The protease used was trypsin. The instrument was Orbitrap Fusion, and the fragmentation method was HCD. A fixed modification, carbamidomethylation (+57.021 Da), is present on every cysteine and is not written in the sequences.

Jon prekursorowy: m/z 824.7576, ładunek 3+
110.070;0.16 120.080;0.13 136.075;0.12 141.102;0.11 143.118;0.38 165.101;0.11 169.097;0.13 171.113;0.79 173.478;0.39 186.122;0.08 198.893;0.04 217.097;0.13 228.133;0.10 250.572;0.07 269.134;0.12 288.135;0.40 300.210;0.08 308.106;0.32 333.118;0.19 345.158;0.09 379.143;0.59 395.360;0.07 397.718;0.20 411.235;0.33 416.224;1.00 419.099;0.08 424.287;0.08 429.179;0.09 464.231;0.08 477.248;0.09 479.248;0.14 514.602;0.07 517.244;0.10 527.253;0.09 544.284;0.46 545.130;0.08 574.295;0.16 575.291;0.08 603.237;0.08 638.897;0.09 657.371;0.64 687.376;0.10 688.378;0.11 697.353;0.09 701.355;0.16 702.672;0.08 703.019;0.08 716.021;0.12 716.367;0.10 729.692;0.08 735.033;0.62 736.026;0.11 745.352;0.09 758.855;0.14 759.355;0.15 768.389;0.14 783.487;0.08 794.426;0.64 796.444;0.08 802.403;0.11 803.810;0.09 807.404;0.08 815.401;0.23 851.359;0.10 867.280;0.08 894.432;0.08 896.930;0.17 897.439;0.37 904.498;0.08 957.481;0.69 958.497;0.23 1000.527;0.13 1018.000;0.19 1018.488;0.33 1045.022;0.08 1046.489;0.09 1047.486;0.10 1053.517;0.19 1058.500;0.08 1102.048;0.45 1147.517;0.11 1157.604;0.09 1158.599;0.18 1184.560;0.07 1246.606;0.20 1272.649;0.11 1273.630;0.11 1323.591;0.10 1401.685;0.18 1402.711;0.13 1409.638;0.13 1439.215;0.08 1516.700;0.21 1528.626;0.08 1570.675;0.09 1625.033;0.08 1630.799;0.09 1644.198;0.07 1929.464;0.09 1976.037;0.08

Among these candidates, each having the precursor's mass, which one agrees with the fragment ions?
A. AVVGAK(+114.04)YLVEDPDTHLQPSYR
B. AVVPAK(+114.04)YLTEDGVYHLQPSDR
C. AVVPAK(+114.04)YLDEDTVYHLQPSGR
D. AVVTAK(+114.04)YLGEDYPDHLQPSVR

Candidate C, AVVPAK(+114.04)YLDEDTVYHLQPSGR.

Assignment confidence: secure
Fragment assignments: {"416.224": "y4", "544.284": "y5", "657.371": "y6", "794.426": "y7", "397.718": "y7++", "957.481": "y8", "479.248": "y8++", "1157.604": "y10", "1272.649": "y11", "1401.685": "y12", "701.355": "y12++", "1516.700": "y13", "758.855": "y13++", "815.401": "y14++", "896.930": "y15++", "1018.000": "y16++", "1053.517": "y17++", "1102.048": "y18++", "735.033": "y18+++", "171.113": "b2", "527.253": "y5-NH3", "1045.022": "y17-NH3++", "143.118": "a2", "141.102": "internal PA-CO", "169.097": "internal PA", "411.235": "internal PAK(+114.04)", "477.248": "internal AK(+114.04)Y", "574.295": "internal PAK(+114.04)Y", "110.070": "immonium H", "136.075": "immonium Y", "759.355": "y13++ M+1"}